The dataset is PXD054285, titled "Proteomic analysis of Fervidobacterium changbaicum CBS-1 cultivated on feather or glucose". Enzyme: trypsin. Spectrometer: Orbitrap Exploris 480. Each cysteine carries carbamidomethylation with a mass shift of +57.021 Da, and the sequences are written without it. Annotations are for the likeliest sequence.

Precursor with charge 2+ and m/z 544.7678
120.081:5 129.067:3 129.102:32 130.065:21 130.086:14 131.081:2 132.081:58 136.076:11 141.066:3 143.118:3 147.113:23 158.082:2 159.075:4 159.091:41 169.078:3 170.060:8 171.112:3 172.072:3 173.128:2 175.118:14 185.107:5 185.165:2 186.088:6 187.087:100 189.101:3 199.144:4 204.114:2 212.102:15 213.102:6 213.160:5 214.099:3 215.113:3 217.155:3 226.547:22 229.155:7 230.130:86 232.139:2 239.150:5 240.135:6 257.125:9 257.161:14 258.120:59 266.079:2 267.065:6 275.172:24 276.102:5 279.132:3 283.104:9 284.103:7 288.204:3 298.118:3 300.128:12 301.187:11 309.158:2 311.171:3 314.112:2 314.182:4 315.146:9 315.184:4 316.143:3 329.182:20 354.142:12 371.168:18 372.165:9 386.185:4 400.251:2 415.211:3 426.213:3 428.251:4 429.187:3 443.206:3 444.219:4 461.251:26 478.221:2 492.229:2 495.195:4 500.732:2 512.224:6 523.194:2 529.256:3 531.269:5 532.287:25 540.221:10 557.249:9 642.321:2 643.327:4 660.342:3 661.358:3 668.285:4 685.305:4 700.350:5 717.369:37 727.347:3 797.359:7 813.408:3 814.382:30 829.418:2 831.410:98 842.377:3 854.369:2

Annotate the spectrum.
y1 +K	147.113
y2 +Q	275.172
y3 +W	461.251
y4 +A	532.287
y5 +Q	660.342
y6 +G	717.369
y7 +N	831.410
b2 +AW	258.120
b3 +N	372.165
b4 +G	429.187
b5 +Q	557.249
y1-18	129.102
y1-17	130.086
y2-18	257.161
y3-17	444.219
y5-17	643.327
y6-17	700.350
y7-17	814.382
y8-17^2	500.732
b5-17	540.221
a2	230.130
internal NG	172.072
internal GQ	186.088
internal GQA	257.125
internal NGQ	300.128
internal WQ	315.146
internal NGQA	371.168
internal QAW	386.185
internal GQAW	443.206
W immonium	159.091

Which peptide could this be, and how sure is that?
AWNGQAWQK [firm]